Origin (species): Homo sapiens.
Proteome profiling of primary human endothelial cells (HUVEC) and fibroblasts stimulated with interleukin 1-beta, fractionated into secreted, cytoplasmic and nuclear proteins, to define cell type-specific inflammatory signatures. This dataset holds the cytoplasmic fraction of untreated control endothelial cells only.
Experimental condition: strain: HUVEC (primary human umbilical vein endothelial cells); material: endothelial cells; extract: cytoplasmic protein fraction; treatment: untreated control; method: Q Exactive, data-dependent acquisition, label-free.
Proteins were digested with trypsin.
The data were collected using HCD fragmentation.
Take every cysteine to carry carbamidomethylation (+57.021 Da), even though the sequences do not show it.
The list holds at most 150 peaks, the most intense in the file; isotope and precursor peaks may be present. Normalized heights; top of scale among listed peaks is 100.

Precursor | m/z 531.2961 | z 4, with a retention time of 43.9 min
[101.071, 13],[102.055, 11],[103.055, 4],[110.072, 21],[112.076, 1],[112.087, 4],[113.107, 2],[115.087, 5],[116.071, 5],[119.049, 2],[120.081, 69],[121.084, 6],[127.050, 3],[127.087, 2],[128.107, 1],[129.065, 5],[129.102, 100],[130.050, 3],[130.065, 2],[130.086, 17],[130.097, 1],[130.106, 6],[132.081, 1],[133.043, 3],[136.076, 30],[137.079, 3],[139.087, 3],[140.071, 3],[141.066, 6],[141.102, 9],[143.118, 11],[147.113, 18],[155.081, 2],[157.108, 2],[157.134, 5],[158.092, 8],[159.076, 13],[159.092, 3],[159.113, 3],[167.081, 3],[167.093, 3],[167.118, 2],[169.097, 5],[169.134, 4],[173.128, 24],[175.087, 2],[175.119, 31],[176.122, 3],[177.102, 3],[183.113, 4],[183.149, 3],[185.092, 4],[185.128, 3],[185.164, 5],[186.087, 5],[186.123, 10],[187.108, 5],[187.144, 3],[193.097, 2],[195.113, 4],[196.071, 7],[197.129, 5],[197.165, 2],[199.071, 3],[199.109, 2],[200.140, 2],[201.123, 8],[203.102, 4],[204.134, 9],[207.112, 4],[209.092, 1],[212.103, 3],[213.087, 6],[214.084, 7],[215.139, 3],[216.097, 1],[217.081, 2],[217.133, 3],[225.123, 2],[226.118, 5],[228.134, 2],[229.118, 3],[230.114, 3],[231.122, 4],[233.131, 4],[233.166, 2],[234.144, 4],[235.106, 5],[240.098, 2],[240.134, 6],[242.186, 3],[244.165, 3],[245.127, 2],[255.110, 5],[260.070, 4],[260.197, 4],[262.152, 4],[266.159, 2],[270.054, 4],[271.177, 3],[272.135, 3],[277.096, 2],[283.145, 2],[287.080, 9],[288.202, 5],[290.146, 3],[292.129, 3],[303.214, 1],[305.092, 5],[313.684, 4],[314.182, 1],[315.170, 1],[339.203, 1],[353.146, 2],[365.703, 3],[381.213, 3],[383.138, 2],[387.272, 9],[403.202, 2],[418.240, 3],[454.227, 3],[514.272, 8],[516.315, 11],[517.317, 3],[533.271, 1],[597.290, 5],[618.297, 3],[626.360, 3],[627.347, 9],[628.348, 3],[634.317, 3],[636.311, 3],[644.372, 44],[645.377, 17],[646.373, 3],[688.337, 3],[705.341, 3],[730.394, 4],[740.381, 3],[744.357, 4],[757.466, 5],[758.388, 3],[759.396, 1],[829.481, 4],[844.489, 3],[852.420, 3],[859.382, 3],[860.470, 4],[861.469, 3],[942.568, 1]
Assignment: DRNKPFKFM(+15.99)LGKQEVIR
Conf.: 99%
Lower-ranked matches: n/a
Mods: oxidation on M9 | Precursor error: +1.7 ppm | Bonds covered: 10 of 16 | Precursor neutral mass: 2121.155 Da | Residues whose order the peaks leave open: D1-R2, N3-K4, P5-F6, K7-M9, G11-K12
Peak identities: 120.081 imm(F), 644.372 y5, 175.119 y1, 645.377 y5 isotope, 101.071 imm(Q), 102.055 imm(E), 516.315 y4, 387.272 y3, 627.347 y5-NH3, 514.272 b4, 158.092 y1-NH3, 121.084 imm(F) isotope, 288.202 y2, 255.110 b2-NH3, 730.394 a6, 313.684 y5-H2O++, 829.481 y7, 112.087 imm(R-NH3), 271.177 y2-NH3, 272.135 b2, 758.388 b6, 626.360 y5-H2O, 517.317 y4 isotope, 740.381 b6-H2O, 628.348 y5-NH3 isotope, 176.122 y1 isotope, 157.108 y1-H2O, 942.568 y8, 314.182 int GKQ, 759.396 b6 isotope